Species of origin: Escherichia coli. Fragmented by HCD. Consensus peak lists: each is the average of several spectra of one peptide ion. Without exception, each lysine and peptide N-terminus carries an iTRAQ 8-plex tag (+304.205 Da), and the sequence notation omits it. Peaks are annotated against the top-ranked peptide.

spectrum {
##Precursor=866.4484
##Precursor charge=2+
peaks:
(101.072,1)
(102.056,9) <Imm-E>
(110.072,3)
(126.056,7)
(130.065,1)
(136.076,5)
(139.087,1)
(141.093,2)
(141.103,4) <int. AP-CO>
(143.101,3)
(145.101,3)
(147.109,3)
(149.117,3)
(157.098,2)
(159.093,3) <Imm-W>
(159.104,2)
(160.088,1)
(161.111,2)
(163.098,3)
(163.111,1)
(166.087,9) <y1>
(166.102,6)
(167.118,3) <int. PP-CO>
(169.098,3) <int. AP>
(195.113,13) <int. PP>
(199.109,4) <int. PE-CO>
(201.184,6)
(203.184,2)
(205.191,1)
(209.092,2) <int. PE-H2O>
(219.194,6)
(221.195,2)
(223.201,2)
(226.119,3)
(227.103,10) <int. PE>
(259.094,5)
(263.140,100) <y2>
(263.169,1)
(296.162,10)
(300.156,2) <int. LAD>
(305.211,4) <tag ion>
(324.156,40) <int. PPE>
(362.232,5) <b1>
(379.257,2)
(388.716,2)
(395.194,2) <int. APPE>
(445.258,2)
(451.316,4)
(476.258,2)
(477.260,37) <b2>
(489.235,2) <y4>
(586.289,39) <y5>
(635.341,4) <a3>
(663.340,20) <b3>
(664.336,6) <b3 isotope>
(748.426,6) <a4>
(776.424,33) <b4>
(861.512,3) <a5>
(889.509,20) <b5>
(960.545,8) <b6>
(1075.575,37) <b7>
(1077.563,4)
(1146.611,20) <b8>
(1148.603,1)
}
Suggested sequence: GDWLLADAPPEPF
Estimated confidence: near certain
Chemical formula: C75[13C]7H118N17[15N]O23 | Calculated monoisotopic mass: 1730.8822 Da | Intensity explained: 81% | Cleavages seen: 11 of 12